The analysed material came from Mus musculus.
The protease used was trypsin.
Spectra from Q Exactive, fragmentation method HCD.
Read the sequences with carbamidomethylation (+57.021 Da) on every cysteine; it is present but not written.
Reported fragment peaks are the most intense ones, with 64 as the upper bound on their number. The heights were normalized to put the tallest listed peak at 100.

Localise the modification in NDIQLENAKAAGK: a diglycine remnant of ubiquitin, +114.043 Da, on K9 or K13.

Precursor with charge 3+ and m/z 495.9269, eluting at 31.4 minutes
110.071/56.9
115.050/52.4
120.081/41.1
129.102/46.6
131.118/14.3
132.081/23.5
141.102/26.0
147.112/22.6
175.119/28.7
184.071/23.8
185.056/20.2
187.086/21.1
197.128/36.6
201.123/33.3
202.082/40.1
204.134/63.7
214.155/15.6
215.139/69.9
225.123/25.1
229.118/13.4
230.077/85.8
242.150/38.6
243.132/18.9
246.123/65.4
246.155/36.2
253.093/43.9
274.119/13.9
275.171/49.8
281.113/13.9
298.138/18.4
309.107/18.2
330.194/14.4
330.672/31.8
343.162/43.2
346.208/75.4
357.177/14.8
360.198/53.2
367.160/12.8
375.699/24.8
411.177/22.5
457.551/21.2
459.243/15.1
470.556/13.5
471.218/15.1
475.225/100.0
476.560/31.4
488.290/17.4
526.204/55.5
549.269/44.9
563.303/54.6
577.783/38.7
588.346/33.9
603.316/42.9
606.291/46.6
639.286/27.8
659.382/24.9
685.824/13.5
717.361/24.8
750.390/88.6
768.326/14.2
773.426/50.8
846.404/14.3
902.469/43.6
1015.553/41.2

The observation of y2 at 204.134, y3 at 275.171 and y4 at 346.208 is consistent with K9 and inconsistent with K13. Position of the modification: K9. Written out: NDIQLENAK(gg)AAGK.

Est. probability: 0.99
Identified fragments: 147.112: y1 +K, 204.134: y2 +G, 275.171: y3 +A, 346.208: y4 +A, 588.346: y5 +K(gg), 659.382: y6 +A, 330.194: y6++, 773.426: y7 +N, 902.469: y8 +E, 1015.553: y9 +L, 230.077: b2 +ND, 343.162: b3 +I, 471.218: b4 +Q, 129.102: y1-H2O, 563.303: y10-H2O++, 202.082: a2, 357.177: internal DIQ